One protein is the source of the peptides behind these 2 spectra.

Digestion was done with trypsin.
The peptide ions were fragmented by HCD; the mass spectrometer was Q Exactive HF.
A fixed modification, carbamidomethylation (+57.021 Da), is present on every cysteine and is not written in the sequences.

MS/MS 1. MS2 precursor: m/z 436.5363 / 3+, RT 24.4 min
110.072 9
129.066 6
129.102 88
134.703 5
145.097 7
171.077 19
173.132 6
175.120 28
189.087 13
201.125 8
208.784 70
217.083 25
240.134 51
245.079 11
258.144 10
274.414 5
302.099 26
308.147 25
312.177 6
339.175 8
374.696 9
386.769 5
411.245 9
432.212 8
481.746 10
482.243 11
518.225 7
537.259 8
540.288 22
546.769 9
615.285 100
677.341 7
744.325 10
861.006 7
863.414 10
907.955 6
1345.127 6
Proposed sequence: TDEVDAHEVHR (confidence 0.99)
Fragment assignments: immonium H at 110.07 | y1 at 175.12 | a2 at 189.09 | b2 at 217.08 | y2 at 312.18 | y5²⁺ at 339.18 | y6²⁺ at 374.70 | y3 at 411.25 | y7²⁺ at 432.21 | y8²⁺ at 481.75 | y9-H2O²⁺ at 537.26 | y4 at 540.29 | y5 at 677.34 | y7 at 863.41

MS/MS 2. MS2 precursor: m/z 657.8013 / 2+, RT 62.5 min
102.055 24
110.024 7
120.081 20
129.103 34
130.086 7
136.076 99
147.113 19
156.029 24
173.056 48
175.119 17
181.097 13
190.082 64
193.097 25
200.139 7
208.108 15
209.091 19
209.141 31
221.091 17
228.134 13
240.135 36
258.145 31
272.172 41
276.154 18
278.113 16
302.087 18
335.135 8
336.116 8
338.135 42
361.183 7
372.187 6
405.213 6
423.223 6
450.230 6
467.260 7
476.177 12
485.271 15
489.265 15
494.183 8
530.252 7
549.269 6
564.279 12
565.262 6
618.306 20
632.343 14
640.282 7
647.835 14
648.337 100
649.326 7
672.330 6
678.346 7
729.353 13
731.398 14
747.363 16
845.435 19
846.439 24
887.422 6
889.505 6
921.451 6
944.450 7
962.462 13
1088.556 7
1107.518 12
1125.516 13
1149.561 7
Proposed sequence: EKNLFDGTGYNG (confidence 0.99)
Fragment assignments: a1 at 102.06 | immonium F at 120.08 | immonium Y at 136.08 | y2-NH3 at 173.06 | y2 at 190.08 | b2-H2O at 240.14 | b2 at 258.15 | y3-H2O at 335.14 | y3-NH3 at 336.12 | b3 at 372.19 | b4-H2O at 467.26 | b4 at 485.27 | y5-NH3 at 494.18 | b5 at 632.34 | b6-H2O at 729.35 | b6 at 747.36 | b8-H2O at 887.42 | b9-H2O at 944.45 | b9 at 962.46 | b10-H2O at 1107.52 | b10 at 1125.52
Likely also present: QPELNIENVEK, 2+, precursor 656.84. Ions: y1 at 147.11 | y2 at 276.15 | y4 at 489.27 | y5 at 618.31 | y6 at 731.40 | y7 at 845.44

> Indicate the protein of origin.
Anaerobic ribonucleoside-triphosphate reductase (BSQ49_03235, A0A3Q8CBM9, Liquorilactobacillus hordei).

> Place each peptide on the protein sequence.
TDEVDAHEVHR (59-69), EKNLFDGTGYNG (708-719).

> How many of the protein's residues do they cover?
A total of 23 of 719 residues (3%).